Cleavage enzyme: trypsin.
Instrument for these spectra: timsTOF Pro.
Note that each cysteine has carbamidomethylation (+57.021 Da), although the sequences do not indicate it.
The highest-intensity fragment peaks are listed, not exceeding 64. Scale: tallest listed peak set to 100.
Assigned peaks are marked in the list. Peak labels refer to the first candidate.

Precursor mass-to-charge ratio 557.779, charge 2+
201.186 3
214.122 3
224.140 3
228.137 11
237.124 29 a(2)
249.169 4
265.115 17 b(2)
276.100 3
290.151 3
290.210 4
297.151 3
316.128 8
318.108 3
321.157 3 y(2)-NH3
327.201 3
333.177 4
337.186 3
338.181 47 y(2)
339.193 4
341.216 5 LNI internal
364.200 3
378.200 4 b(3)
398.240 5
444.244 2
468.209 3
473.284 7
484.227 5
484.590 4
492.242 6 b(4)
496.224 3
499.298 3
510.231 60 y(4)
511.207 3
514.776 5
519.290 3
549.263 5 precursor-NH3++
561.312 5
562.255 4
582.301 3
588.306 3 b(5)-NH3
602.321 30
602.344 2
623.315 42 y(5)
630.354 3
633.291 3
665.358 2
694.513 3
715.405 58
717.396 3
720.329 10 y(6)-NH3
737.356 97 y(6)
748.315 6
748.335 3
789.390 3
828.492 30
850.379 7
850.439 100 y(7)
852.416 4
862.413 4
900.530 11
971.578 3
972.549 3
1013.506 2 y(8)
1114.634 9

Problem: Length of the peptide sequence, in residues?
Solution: Its length is 9 residues.

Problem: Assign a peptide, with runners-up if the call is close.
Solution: TYLNIGDYR
Match confidence: very high
Apparently also in the isolation window: AAAALIEANIR/2 at m/z 556.82, with b(5) (398.240), y(4) (473.284), y(5) (602.321), y(6) (715.405), y(7) (828.492)